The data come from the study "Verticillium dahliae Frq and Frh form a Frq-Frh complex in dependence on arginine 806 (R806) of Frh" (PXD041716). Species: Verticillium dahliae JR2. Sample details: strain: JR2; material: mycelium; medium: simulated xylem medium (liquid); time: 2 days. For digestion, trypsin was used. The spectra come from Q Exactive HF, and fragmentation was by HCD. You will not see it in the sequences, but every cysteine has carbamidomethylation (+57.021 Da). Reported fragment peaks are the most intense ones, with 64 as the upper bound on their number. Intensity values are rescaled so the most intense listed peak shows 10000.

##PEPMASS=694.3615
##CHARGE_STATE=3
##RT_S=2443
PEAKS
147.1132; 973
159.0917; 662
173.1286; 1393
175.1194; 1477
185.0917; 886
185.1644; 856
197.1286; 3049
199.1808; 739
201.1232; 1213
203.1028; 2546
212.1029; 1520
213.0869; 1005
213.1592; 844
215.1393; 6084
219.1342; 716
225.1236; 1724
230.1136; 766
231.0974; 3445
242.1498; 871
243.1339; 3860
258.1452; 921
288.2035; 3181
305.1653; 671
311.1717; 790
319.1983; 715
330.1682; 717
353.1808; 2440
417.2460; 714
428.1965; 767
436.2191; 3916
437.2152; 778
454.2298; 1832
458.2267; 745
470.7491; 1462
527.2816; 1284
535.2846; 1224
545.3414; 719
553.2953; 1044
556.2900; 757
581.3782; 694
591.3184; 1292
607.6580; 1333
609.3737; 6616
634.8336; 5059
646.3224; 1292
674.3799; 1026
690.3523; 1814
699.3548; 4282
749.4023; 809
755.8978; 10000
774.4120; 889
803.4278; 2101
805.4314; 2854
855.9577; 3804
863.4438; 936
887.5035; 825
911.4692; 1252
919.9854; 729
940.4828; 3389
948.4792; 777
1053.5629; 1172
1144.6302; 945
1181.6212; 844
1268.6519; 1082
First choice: ELQTVLESGALHEEKELR (prob. 0.90)
Calculated mass: 2080.0800 Da | Backbone bonds with an ion: 15 of 17 | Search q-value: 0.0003 | Residues the ladder does not order: E1-L2, G9-A10
Fragment matches:
TV-CO internal 173.1286
y1 175.1194
VL-CO internal 185.1644
TV internal 201.1232
QT-H2O internal 212.1029
VL internal 213.1592
a2 215.1393
b2-H2O 225.1236
QT internal 230.1136
LQ internal 242.1498
b2 243.1339
EK internal 258.1452
y2 288.2035
LES internal 330.1682
b3-H2O 353.1808
y3 417.2460
b4-H2O 454.2298
y7²⁺ 470.7491
y4 545.3414
b5-H2O 553.2953
y10²⁺ 591.3184
y11²⁺ 634.8336
y5 674.3799
y12-H2O²⁺ 690.3523
y12²⁺ 699.3548
y13²⁺ 755.8978
y6 803.4278
y14²⁺ 805.4314
y15²⁺ 855.9577
y16-NH3²⁺ 911.4692
y16²⁺ 919.9854
y7 940.4828
y8 1053.5629
y10 1181.6212
y11 1268.6519